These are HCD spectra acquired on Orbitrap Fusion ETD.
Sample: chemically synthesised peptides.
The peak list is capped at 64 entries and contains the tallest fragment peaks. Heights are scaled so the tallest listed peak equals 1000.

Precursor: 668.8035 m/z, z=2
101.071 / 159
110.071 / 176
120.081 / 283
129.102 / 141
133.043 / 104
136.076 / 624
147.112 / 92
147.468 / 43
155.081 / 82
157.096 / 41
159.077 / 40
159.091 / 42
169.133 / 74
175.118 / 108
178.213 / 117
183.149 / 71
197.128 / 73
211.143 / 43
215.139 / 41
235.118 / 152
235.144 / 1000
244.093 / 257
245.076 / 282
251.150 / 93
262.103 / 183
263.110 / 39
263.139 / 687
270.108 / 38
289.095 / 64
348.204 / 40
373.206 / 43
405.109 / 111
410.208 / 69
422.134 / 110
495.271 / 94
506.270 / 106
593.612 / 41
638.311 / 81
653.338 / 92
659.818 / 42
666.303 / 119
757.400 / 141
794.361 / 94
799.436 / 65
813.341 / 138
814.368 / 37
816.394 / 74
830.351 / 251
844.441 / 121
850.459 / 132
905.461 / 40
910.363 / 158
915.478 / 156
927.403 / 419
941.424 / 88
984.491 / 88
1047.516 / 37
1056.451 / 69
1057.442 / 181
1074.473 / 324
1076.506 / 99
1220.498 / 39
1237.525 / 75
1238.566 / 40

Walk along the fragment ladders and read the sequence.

Given a precursor m/z of 668.8035 and a charge of 2+, the neutral mass equals 1335.592 Da.

The y series goes from the C-terminus, and its starting value is water plus a proton (19.018):
y2 262.103: +243.085 = a gap that fits D + Q, or E + N, or G + W (order open)
y3 422.134: +160.031 = C(+57.02)
y(n) 830.351: +408.217 = a stretch of undetermined residues
y(n) 927.403: +97.052 = P
y(n) 1074.473: +147.070 = F
y(n) 1237.525: +163.052 = Y
Remainder from the last y ion to MH+: 99.07 = V

b ions read from the N-terminal end; the starting point is a proton (1.007):
b2 263.139: +262.132 = a gap that fits V + Y (order open)
b3 410.208: +147.069 = F
b(n) 757.400: +347.192 = a stretch of undetermined residues
b(n) 844.441: +87.041 = S
b(n) 915.478: +71.037 = A
The whole peptide (MH+ - H2O) lies 403.11 above the last b ion, matching a stretch of undetermined residues

b 757.400 plus y 830.351 differs from the neutral mass plus two protons by 250.14 = a gap that fits H + L/I (order open)

Combined: VYFP<gap 250.14>SAC(cam)<gap 243.085>. These steps give only the mass of each gap.

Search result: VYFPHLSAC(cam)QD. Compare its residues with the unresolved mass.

Gap 250.14 -> HL (250.143)
Gap 243.085 -> QD (243.086)
Total: 1335.592 Da calculated, 1335.592 Da from the precursor.

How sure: firm, 99%
Peak assignments: 101.071 = Q immonium, 110.071 = H immonium, 120.081 = F immonium, 133.043 = C(cam) immonium, 136.076 = Y immonium, 159.077 = int(SA), 235.118 = int(PH), 235.144 = a2+, 244.093 = y2-H2O+, 245.076 = y2-NH3+, 251.150 = int(HL), 262.103 = y2+, 263.110 = y2+ M+1, 263.139 = b2+, 289.095 = int(C(cam)Q), 348.204 = int(PHL), 405.109 = y3-NH3+, 410.208 = b3+, 422.134 = y3+, 495.271 = int(FPHL), 506.270 = int(PHLSA), 666.303 = int(PHLSAC(cam)), 757.400 = b6+, 813.341 = y7-NH3+, 830.351 = y7+, 844.441 = b7+, 910.363 = y8-NH3+, 915.478 = b8+, 927.403 = y8+, 1056.451 = y9-H2O+, 1057.442 = y9-NH3+, 1074.473 = y9+, 1220.498 = y10-NH3+, 1237.525 = y10+